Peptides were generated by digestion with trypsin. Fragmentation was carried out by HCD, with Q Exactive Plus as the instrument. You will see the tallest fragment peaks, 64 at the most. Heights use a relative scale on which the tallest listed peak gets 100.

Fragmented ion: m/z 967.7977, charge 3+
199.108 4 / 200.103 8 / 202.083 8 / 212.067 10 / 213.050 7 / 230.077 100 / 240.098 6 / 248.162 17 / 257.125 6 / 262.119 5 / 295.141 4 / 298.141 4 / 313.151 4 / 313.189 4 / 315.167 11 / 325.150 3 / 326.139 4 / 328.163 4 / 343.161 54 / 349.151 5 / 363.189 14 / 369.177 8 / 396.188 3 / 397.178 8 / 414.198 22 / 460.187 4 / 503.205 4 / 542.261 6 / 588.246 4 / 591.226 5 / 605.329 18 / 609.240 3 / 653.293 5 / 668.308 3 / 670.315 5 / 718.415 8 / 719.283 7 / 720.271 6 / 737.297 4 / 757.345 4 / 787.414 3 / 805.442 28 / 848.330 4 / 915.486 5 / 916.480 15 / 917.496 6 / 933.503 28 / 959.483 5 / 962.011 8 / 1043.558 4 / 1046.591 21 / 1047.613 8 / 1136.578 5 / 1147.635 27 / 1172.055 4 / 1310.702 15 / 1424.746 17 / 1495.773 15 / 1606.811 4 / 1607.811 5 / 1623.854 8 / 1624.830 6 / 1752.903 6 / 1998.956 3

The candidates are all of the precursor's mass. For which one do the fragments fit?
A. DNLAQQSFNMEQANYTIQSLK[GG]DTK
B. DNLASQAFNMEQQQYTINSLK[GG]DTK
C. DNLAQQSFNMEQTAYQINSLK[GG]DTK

DNLAQQSFNMEQANYTIQSLK[GG]DTK, labeled A. Matching the b and y ions to the spectrum gives 19 for A, 9 for B and 14 for C.

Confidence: 99%
Fragment annotation: b2 at 230.077, b3 at 343.161, y6 at 805.442, y7 at 933.503, y9 at 1147.635, b4 at 414.198, y8 at 1046.591, y4 at 605.329, y11 at 1424.746, y2 at 248.162, y12 at 1495.773, y10 at 1310.702, y7-NH3 at 916.480, y3 at 363.189, a3 at 315.167, b2-H2O at 212.067, y13 at 1623.854, a2 at 202.083, int AQ at 200.103, y5 at 718.415, b4-NH3 at 397.178, b2-NH3 at 213.050, y14 at 1752.903, b5 at 542.261, int QQ at 257.125, b6 at 670.315, y7-H2O at 915.486, int SFN at 349.151, b6-NH3 at 653.293, int FN at 262.119, y13-NH3 13C at 1607.811, int MEQA at 460.187, y13-NH3 at 1606.811, b7 at 757.345, y19-NH3^2 at 1172.055, b3-NH3 at 326.139, int AQQ at 328.163, int LAQ at 313.189, b3-H2O at 325.150, b4-H2O at 396.188